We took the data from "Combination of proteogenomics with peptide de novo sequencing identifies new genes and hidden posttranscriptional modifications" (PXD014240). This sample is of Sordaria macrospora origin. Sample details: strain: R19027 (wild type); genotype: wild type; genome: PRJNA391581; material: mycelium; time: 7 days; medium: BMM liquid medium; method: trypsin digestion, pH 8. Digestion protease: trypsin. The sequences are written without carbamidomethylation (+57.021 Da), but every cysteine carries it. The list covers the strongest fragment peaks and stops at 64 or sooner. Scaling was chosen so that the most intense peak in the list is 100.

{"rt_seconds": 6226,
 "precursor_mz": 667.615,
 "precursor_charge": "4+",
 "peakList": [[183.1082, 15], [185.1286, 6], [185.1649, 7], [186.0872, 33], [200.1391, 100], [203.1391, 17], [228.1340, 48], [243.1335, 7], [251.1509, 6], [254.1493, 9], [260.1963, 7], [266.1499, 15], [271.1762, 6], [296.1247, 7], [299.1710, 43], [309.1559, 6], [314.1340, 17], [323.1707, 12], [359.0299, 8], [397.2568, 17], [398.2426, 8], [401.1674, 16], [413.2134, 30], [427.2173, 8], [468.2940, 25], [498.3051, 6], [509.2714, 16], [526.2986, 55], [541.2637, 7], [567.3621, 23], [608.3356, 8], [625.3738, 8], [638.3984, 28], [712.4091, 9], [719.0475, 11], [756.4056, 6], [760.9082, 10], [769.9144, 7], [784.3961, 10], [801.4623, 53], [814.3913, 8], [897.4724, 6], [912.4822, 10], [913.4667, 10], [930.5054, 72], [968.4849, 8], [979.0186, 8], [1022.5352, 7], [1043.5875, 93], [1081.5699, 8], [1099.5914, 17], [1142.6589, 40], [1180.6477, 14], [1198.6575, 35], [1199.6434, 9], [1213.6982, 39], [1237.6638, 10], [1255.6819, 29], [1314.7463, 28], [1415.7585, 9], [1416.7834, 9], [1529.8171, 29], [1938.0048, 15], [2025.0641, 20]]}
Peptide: NIANIVSPTDINTTAVIEYAVAHLK (prob. 0.99)
Calculated mass: 2666.4279 Da
Bonds covered: 18 of 24
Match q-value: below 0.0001
Taxon: Sordaria macrospora
Assigned peaks: a_2 (200.1391), y_9 (1043.5875), y_8 (930.5054), b_5 (526.2986), y_7 (801.4623), b_2 (228.1340), b_3 (299.1710), y_10 (1142.6589), y_11 (1213.6982), internal-AN (186.0872), b_4 (413.2134), y_14 (1529.8171), y_6 (638.3984), y_12 (1314.7463), y_4 (468.2940), y_5 (567.3621), y_19-H2O (2025.0641), y_3 (397.2568), internal-PTD (314.1340), b_5-NH3 (509.2714), internal-SPTD (401.1674), y_8-NH3 (913.4667), y_8-H2O (912.4822), b_7 (712.4091), b_6 (625.3738), b_6-NH3 (608.3356), internal-ANIV (398.2426), internal-PTDI (427.2173), y_2 (260.1963), internal-IE (243.1335), internal-PTDIN (541.2637), internal-PTD-H2O (296.1247), internal-HL (251.1509), y_14-H2O²⁺ (756.4056), a_3 (271.1762), internal-IA (185.1286), a_5 (498.3051)